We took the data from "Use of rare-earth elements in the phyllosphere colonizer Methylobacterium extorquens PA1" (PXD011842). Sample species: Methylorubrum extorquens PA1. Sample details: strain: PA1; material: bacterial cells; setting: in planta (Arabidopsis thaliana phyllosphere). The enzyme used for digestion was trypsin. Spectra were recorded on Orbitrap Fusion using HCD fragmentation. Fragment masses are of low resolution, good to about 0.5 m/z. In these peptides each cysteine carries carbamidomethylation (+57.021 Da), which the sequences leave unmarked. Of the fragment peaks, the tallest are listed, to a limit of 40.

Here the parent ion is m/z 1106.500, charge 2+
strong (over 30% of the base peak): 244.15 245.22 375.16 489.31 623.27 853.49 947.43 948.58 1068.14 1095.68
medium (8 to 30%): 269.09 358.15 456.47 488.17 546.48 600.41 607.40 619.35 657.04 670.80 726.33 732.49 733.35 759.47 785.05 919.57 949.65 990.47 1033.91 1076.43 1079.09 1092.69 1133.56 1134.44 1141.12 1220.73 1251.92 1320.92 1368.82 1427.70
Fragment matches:
| m/z | ion |
|---|---|
| 623.27 | y5 |
| 947.43 | y8 +PNL |
| 1076.43 | y9 +E |
| 1133.56 | y10 +G |
| 1220.73 | y11 +S |
| 919.57 | y16^2+ |
| 244.15 | b2 +NE |
| 375.16 | b3 +M |
| 488.17 | b4 +I |
| 358.15 | b3-NH3 |
| 600.41 | b5-NH3 |
| 948.58 | y8 isotope |
Match: NEMIEDIFSGEPNLSMTER
Conf.: confident
PTMs: none
Chemical formula: C92H146N24O35S2
Explained intensity: 45%
Cleavages seen: 8 of 18
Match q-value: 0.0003
Observed mass: 2210.985 Da